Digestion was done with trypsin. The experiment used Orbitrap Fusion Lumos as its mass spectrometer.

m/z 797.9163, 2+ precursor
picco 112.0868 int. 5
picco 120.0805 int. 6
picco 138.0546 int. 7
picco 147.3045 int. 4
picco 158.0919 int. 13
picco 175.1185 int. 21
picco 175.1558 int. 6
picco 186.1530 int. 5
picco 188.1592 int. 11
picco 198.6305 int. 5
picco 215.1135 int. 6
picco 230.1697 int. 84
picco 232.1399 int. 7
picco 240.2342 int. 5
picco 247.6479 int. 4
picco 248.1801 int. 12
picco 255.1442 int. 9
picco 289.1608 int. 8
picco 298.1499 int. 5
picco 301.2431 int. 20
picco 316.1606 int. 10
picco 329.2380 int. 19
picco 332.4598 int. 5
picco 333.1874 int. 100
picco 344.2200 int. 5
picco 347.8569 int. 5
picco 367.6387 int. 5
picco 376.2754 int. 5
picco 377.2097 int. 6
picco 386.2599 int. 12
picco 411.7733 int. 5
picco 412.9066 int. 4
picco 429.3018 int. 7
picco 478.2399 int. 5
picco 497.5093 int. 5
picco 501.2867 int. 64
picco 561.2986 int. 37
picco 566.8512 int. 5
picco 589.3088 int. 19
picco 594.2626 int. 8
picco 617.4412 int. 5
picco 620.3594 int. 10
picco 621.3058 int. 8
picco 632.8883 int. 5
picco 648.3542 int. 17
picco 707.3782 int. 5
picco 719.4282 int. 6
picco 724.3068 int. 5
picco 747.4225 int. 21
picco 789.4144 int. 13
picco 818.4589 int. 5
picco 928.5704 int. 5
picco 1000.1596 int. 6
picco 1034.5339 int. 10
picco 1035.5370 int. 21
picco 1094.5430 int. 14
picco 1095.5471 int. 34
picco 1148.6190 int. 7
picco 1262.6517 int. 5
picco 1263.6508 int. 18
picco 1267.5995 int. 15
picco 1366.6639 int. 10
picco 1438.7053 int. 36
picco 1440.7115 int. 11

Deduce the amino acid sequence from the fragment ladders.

The precursor is at m/z 797.9163, its charge is 2+, and its neutral mass is 1593.818 Da.

From a start of water plus a proton (19.018), the y ions read from the C-terminal end:
y1 175.1185: +156.1007 = R
y2 232.1399: +57.0214 = G
y3 333.1874: +101.0475 = T
y5 561.2986: +228.1112 = possibly D + L/I, or E + V, or M + P (order not shown)
y? 1094.5430: +533.2444 = a gap that this step does not resolve
Whole peptide (MH+) minus the last y ion: 500.28 = possibly D + R, after taking off the terminal +229.16 (order not shown)

b ladder (N-terminus first), start = proton (1.007):
b1 329.2380: +328.2307 = V with the terminal +229.16
b2 386.2599: +57.0219 = G
b3 501.2867: +115.0268 = D
b4 648.3542: +147.0675 = F
b5 747.4225: +99.0683 = V
b6 818.4589: +71.0364 = A
b8 1034.5339: +216.0750 = possibly D + T, or E + S (order not shown)
b10 1262.6517: +228.1178 = possibly D + L/I, or E + V (order not shown)
What remains between the final b ion and the whole peptide (MH+, less water)? 314.16 = a gap that this step does not resolve

The steps fix (+229.16)-VGDFVA[216.0750][228.1178]TGR, where a mass stands for residues that they leave open.

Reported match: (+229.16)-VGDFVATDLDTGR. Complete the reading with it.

216.0750: TD, 216.075 by calculation
228.1178: LD, 228.111 by calculation
Peptide mass: 1593.820 Da (calculated).

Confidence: 99%
Fragment assignments:
imm(R-NH3)	112.0868
imm(F)	120.0805
y1-NH3	158.0919
y1	175.1185
y2-NH3	215.1135
tag ion	230.1697
y2	232.1399
a1	301.2431
y3-NH3	316.1606
b1	329.2380
y3	333.1874
b2	386.2599
b3	501.2867
y5	561.2986
a4	620.3594
b4	648.3542
a5	719.4282
b5	747.4225
b6	818.4589
b8	1034.5339
y10	1094.5430
b10	1262.6517